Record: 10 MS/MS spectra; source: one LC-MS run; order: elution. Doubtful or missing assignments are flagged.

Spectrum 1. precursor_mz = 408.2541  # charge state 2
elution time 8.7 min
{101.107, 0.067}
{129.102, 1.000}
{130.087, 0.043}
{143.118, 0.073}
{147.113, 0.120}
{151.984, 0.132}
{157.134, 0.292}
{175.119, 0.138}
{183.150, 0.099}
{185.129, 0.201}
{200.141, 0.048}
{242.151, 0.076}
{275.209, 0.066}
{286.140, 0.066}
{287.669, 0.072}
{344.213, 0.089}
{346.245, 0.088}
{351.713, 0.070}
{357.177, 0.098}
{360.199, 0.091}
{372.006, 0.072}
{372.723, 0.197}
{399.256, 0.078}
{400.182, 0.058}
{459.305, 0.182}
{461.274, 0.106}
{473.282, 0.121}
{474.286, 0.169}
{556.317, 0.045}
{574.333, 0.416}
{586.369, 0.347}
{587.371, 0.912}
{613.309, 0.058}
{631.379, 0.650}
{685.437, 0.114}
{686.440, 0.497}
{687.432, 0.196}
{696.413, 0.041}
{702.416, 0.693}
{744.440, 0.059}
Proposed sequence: IAGIDAKK
Certainty: 0.98
Chemical formula: C36H66N10O11
Precursor error: +2.9 ppm
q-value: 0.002
Source protein: Acetyl-CoA C-acetyltransferase (MMP1212, Q6LXY2)
Protein's organism: Methanococcus maripaludis
Peak labels:
m/z 129.102: y1-H2O
m/z 702.416: y7
m/z 631.379: y6
m/z 157.134: a2
m/z 185.129: b2
m/z 147.113: y1
m/z 461.274: y4
m/z 357.177: internal-AGID
m/z 346.245: y3
m/z 242.151: b3
m/z 351.713: y7^2
m/z 101.107: imm. K
m/z 286.140: internal-GID
m/z 275.209: y2
m/z 130.087: y1-NH3
Further peaks fit a co-eluting peptide: KVLIANR (2+), giving y1 175.119, y3 360.199, y4 473.282, y5 586.369, y6 685.437

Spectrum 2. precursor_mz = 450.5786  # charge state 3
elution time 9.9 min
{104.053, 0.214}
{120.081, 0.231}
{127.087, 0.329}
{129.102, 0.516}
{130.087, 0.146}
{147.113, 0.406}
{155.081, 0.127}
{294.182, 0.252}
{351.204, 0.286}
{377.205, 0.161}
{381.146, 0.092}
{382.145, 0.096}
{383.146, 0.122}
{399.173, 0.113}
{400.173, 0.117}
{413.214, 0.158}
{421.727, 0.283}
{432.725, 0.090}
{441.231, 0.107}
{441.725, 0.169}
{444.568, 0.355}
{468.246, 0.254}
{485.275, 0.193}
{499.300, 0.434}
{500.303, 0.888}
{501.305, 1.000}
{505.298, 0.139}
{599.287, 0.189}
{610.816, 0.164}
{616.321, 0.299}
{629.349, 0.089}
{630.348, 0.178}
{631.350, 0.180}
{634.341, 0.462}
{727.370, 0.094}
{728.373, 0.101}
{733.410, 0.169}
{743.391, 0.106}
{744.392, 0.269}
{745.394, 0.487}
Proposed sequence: unknown

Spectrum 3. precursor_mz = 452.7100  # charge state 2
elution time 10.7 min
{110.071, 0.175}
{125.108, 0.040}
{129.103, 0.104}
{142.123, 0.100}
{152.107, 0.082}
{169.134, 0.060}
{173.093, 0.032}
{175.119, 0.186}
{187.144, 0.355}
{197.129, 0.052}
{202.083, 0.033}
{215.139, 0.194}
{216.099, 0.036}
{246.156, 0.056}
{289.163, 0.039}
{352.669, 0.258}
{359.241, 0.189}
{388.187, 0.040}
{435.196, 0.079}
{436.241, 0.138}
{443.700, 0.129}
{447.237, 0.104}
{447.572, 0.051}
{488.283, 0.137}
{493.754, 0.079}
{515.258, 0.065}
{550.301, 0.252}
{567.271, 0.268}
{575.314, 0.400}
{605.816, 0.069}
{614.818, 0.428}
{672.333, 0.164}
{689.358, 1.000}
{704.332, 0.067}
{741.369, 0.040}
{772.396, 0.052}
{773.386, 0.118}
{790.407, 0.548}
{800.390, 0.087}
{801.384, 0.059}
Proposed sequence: EAHNMFR
Certainty: 0.70
Peak labels:
m/z 567.271: y4
m/z 352.669: y5^2
m/z 175.119: y1
m/z 110.071: imm. H
m/z 443.700: parent-H2O^2
m/z 704.332: y5
m/z 388.187: y6^2
m/z 173.093: a2
Further peaks fit a co-eluting peptide: LTNSELAR (2+), giving b2 215.139, y2 246.156, y3 359.241, y4 488.283, y5 575.314, y6 689.358, y7 790.407

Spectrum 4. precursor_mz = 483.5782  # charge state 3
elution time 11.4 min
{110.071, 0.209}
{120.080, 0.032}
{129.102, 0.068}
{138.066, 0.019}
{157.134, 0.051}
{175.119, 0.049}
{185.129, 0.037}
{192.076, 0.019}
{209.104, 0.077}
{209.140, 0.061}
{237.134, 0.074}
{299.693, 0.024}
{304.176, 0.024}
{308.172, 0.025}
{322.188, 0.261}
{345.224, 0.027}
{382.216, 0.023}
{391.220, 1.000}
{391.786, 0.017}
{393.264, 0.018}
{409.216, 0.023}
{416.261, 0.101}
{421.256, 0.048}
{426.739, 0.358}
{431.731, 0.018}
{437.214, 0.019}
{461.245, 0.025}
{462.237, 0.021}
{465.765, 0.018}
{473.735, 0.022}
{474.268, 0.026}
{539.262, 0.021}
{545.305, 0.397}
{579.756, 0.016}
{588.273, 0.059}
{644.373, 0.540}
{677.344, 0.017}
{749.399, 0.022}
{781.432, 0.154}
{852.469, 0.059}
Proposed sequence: no peptide assigned

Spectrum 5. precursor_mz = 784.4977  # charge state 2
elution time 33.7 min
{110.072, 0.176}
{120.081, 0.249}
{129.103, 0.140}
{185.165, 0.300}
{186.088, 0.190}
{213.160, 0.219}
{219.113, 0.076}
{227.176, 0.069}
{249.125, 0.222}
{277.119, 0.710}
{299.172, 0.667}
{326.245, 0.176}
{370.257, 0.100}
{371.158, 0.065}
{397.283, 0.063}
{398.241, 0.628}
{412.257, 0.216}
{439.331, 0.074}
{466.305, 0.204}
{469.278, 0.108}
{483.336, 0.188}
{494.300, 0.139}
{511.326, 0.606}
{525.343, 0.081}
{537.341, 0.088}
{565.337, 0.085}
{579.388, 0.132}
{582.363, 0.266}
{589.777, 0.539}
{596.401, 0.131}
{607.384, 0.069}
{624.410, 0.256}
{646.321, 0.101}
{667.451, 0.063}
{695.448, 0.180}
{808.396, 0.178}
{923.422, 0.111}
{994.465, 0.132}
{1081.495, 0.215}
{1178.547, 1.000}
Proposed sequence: not identified

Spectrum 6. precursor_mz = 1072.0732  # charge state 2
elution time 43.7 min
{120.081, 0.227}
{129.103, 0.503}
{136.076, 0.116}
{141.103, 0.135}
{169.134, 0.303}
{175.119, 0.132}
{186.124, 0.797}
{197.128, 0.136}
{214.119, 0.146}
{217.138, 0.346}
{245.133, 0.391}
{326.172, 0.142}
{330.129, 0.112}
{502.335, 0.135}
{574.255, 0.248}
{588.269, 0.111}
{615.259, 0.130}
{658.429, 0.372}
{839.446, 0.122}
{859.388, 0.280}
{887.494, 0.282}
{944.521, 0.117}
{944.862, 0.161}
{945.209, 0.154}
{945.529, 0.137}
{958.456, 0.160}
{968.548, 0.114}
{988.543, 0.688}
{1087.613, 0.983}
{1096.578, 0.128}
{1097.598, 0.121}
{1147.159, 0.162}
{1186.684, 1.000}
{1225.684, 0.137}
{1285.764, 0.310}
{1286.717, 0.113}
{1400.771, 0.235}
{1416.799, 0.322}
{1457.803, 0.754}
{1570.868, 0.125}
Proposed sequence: unidentified
Seems to contain ions of: MLVDDLGDVVVTNDGVTILR (2+), giving y1 175.119, b2 245.133, y4 502.335, b5 574.255, y6 658.429, b8 859.388, y8 887.494, b9 958.456, y9 988.543, y10 1087.613, y11 1186.684, y13 1400.771, y14 1457.803

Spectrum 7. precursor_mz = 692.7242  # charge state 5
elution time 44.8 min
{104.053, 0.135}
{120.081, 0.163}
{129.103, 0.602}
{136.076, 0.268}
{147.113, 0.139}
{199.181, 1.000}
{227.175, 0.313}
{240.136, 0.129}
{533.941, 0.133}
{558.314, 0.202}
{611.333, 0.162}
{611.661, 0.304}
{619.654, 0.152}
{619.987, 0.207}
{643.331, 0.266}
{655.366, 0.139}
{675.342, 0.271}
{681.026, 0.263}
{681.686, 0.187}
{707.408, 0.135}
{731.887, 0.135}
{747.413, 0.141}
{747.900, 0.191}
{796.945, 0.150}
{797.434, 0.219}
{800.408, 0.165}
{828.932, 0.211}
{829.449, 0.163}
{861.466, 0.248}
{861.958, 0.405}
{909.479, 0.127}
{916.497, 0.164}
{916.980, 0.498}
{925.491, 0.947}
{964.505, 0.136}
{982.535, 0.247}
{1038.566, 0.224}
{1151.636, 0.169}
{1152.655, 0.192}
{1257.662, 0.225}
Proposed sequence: not identified

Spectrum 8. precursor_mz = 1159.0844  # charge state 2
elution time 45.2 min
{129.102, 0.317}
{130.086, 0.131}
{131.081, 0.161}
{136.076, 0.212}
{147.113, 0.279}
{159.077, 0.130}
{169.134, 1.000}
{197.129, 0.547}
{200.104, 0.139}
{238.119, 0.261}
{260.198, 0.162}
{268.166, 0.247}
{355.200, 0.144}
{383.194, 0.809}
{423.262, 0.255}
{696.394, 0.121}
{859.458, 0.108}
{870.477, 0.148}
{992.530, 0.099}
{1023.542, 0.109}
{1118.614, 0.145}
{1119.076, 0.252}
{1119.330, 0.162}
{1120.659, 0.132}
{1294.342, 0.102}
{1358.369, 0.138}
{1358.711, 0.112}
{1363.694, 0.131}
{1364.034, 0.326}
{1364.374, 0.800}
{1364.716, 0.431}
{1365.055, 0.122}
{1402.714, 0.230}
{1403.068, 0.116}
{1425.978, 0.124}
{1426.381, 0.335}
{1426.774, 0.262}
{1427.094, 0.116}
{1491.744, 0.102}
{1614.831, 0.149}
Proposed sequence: no confident match

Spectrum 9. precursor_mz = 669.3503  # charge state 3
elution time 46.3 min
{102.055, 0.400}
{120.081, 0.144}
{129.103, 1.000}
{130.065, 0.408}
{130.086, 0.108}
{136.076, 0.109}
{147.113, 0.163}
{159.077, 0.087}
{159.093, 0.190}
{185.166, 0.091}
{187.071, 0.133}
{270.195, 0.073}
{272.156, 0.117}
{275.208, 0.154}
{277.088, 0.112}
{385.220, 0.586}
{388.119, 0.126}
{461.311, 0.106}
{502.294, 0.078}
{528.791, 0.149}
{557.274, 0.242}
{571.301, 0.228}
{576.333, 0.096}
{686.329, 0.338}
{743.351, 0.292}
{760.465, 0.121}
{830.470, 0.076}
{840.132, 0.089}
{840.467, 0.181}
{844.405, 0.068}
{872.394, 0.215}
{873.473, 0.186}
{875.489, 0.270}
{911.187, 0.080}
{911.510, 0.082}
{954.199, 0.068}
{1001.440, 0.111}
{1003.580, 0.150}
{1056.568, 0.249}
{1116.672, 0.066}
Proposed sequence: unidentified

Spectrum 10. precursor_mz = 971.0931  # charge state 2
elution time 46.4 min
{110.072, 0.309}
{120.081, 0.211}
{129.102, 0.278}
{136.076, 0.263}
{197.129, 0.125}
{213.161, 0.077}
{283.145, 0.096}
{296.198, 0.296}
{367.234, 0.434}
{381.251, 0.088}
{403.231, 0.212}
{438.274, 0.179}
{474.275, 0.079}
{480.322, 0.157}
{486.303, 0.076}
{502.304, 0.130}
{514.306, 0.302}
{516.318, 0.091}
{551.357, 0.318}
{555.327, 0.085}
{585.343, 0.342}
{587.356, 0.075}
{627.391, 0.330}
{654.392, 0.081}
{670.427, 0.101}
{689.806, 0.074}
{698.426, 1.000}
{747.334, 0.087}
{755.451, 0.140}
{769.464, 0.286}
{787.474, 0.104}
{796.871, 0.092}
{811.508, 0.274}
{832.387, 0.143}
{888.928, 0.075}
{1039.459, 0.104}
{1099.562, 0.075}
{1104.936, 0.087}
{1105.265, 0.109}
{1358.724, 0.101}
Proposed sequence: no peptide assigned

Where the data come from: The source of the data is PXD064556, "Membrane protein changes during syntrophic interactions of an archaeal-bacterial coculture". Organisms in this study: Nitratidesulfovibrio vulgaris str. Hildenborough and Methanococcus maripaludis S2. For digestion, trypsin was used. Instrument used: Orbitrap Exploris 480. Fragmentation used: HCD.